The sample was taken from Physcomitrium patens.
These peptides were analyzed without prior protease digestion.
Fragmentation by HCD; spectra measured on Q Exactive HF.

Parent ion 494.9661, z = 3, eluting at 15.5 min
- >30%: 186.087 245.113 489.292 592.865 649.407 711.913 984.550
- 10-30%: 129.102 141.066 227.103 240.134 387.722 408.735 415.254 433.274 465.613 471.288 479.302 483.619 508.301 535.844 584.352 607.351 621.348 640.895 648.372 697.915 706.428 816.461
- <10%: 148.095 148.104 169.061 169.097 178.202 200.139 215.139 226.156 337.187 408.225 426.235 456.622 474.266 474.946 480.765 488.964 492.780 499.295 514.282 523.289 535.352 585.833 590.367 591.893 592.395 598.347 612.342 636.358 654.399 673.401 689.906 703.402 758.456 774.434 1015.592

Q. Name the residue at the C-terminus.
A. D = aspartate.

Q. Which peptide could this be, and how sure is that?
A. ANLNLKRAKARLD
Reliability: 0.99

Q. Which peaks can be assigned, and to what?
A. 474.27 = y4+, 673.40 = y6+, 415.25 = y7++, 479.30 = y8++, 535.84 = y9++, 592.87 = y10++, 649.41 = y11++, 433.27 = y11+++, 706.43 = y12++, 471.29 = y12+++, 186.09 = b2+, 654.40 = b6+, 584.35 = y5-H2O+, 640.90 = y11-NH3++, 697.92 = y12-NH3++, 169.06 = b2-NH3+, 488.96 = p-H2O+++, 489.29 = p-NH3+++